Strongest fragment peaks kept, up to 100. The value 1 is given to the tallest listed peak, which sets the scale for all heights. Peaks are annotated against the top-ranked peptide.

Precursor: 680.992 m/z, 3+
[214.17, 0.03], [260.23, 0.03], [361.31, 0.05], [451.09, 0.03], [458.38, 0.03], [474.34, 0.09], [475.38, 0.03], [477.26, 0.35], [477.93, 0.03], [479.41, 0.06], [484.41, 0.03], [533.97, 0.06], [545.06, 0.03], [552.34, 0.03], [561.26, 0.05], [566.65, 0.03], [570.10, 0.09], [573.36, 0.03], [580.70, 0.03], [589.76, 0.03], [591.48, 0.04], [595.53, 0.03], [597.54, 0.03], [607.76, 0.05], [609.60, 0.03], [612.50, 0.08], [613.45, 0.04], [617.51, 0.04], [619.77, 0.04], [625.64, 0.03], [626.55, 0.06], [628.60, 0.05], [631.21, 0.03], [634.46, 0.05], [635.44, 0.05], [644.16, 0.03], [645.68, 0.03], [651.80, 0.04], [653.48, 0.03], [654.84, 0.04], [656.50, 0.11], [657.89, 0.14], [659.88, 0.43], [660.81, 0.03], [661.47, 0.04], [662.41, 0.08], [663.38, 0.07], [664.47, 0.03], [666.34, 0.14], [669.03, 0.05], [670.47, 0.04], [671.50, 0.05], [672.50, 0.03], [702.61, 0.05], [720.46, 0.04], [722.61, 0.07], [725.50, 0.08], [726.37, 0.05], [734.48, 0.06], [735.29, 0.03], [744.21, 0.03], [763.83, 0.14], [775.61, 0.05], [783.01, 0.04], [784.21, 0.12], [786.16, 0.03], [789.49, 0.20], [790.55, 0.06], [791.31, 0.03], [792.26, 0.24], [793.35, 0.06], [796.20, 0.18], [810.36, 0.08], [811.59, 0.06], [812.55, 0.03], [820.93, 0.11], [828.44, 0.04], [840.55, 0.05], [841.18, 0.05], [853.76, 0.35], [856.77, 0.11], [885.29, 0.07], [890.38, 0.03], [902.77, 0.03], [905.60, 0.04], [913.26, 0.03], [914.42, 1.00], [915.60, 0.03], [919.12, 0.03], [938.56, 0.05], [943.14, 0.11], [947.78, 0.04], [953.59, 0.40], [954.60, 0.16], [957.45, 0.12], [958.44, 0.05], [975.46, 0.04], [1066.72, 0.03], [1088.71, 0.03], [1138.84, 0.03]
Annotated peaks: {"y4": 484.41, "y5": 612.50, "y6": 725.50, "y7": 856.77, "y8": 953.59, "y8^2": 477.26, "y9": 1066.72, "y11^2": 657.89, "y13^2": 796.20, "y14^2": 853.76, "b6": 828.44, "b7": 975.46, "b6-18": 810.36, "b7-18": 957.45, "y6 iso1": 726.37, "y8 iso1": 954.60, "b7-18 iso1": 958.44}
Call: [Carbamidomethyl]-M[Oxidation]MDFETFLPMLQHISK (prob. 80%); or M[Oxidation]M[Carbamidomethyl]DFETFLPMLQHISK (prob. 10%)
Protein: Myosin light chain 3 (Myl3, P09542); Protein's organism: Mus musculus; Observed mass: 2039.954 Da

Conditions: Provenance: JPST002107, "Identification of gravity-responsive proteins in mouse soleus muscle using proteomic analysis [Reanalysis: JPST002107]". Sample source (organism): Mus musculus. Proteomic study of mouse soleus muscle under altered gravity (spaceflight, hypergravity and hindlimb unloading) to find gravity-responsive proteins linked to muscle and bone loss. Muscles from male C57BL/6J mice were analysed against matched controls, and soluble and insoluble protein fractions appear to have been measured separately. Proteins were cut into peptides with trypsin. Which instrument and fragmentation? LTQ Orbitrap Elite and CID. The fragment scans are low resolution (about ±0.5 m/z).